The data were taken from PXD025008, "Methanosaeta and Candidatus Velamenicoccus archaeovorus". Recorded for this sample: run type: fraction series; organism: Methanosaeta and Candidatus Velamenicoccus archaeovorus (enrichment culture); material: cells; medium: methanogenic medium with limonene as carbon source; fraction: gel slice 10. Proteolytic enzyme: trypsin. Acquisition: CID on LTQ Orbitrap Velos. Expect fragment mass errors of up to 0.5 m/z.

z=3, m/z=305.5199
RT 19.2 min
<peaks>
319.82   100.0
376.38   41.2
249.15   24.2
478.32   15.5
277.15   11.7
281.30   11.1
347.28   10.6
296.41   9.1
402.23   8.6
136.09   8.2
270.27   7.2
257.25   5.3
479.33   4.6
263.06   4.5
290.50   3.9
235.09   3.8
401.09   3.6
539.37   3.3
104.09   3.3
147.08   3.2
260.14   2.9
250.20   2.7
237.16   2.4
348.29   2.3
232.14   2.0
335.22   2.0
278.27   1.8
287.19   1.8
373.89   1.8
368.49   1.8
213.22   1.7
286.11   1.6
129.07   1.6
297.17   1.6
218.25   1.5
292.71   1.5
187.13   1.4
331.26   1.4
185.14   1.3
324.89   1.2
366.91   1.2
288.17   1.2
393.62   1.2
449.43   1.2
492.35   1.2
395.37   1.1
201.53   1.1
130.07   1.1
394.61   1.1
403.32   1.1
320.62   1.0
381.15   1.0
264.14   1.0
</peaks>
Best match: YIVHAIAK, probability 99%
PTMs: none | Error: -0.7 ppm | Explained intensity: 64% | Backbone bonds with an ion: 5 of 7 | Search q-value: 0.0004 | Measured neutral mass: 913.538 Da | Stretches of unproven order: A5-A7
Ions assigned: 136.09 = imm. Y | 147.08 = y(1) | 249.15 = a(2) | 257.25 = b(4)++ | 270.27 = y(5)++ | 277.15 = b(2) | 319.82 = y(6)++ | 376.38 = y(7)++ | 402.23 = y(4) | 403.32 = y(4) M+1 | 539.37 = y(5)